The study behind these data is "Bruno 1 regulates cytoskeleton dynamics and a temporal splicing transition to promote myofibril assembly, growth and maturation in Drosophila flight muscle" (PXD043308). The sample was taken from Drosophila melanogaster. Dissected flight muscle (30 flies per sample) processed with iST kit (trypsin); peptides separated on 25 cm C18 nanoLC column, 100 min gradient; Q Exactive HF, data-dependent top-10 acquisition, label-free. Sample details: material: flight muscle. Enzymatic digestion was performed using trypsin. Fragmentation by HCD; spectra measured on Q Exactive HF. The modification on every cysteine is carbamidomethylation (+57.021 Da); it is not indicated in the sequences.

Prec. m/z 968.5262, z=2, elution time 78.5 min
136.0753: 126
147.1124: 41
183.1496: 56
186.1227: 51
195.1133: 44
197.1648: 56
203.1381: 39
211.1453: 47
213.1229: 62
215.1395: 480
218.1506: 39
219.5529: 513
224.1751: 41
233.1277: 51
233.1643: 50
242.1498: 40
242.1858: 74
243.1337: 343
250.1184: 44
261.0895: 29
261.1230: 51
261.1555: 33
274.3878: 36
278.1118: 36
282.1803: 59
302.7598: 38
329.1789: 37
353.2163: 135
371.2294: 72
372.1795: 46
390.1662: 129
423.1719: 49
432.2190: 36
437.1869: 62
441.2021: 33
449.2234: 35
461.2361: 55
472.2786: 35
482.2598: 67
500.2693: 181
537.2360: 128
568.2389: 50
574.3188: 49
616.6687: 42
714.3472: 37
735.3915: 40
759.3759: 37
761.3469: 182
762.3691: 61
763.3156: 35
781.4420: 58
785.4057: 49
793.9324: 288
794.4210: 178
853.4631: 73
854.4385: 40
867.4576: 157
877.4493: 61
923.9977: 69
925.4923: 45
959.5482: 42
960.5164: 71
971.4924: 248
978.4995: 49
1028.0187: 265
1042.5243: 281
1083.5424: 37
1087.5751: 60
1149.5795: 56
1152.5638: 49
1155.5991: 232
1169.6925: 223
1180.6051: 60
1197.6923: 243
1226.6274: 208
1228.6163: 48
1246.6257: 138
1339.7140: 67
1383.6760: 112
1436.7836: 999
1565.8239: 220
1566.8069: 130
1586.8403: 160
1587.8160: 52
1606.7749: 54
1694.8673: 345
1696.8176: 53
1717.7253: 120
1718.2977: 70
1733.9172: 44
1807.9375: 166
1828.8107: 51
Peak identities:
203.1381: y2 +IA
761.3469: y6
971.4924: y8 +PI
1042.5243: y9 +A
1155.5991: y10 +L
1226.6274: y11 +A
1339.7140: y12 +I
1436.7836: y13 +P
1565.8239: y14 +E
1694.8673: y15 +E
1807.9375: y16 +L
242.1858: b2 +KL
371.2294: b3 +E
500.2693: b4 +E
781.4420: b7 +PIA
1586.8403: b14
793.9324: b14²⁺
1733.9172: b15 +F
867.4576: b15²⁺
923.9977: b16²⁺ +I
224.1751: b2-H2O
353.2163: b3-H2O
482.2598: b4-H2O
785.4057: b14-NH3²⁺
472.2786: a4
183.1496: int. PI-CO
211.1453: int. PI
215.1395: int. LE-CO
233.1277: int. PY-CO
243.1337: int. LE
261.1230: int. PY
282.1803: int. PIA
136.0753: immonium Y
First choice: KLEEPIALAPIPYEFIA, carrying a sodium ion in place of a proton (+21.982 Da) at an undetermined site 90%
Observed mass: 1935.038 Da